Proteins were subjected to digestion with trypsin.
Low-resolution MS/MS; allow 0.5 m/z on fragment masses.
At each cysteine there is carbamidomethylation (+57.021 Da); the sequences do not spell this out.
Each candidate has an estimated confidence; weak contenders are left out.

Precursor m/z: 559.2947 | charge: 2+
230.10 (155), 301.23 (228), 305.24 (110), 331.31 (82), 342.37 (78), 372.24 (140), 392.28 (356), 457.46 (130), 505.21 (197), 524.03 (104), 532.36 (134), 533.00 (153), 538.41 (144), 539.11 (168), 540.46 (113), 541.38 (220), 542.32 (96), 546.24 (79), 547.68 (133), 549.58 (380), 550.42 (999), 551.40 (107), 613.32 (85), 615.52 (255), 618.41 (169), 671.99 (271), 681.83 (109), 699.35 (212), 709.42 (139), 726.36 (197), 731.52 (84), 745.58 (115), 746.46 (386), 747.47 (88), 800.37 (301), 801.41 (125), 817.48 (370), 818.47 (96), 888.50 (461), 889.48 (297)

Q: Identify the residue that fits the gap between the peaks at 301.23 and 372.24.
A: The interval measures 71.01 and matches alanine (A), residue mass 71.04.

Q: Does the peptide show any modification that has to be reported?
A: No modifications to list.

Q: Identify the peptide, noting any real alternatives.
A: {"NDAAQLLSSAK": "99%"}

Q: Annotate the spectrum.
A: [(230.10, "b2"), (301.23, "b3"), (305.24, "y3"), (372.24, "b4"), (392.28, "y4"), (505.21, "y5"), (550.42, "parent-H2O^2"), (613.32, "b6"), (618.41, "y6"), (709.42, "b7-NH3"), (726.36, "b7"), (746.46, "y7"), (747.47, "y7 iso1"), (817.48, "y8"), (818.47, "y8 iso1"), (888.50, "y9"), (889.48, "y9 iso1")]

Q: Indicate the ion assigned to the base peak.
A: m/z: 550.42 | Ion: parent-H2O^2 | Description: the whole peptide after loss of water

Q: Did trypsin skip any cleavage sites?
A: There are none.